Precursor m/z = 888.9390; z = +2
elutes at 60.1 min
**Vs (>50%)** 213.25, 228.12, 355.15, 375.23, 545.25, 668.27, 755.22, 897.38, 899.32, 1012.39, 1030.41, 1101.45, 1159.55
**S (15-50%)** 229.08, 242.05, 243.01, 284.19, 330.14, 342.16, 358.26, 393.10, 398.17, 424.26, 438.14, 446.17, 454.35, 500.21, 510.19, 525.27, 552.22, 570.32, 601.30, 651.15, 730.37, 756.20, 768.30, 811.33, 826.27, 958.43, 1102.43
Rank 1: AVLNFMAMMENAVHAK, 99%
Chemical formula: C77H125N21O21S3
Mass error: +6.4 ppm
Share of listed intensity explained: 35%
Bonds covered: 10 of 15
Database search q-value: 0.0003
Measured neutral mass: 1775.863 Da
Order not fixed by the main ion series: A1-L3, E10-N11, H14-K16
Ions assigned:
355.15,y3
454.35,y4
525.27,y5
768.30,y7
899.32,y8
1030.41,y9
1101.45,y10
284.19,b3
398.17,b4
545.25,b5
730.37,b7-NH3
1102.43,y10 isotope

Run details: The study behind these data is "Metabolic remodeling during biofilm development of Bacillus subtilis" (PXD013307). The sample was prepared from Bacillus subtilis subsp. subtilis NCIB 3610 = ATCC 6051 = DSM 10. Sample conditions: strain: NCIB 3610; material: pellicle biofilm cells; time: 28 h. enzyme=trypsin. Fragmentation by HCD. Fragment masses are of low resolution, good to about 0.5 m/z.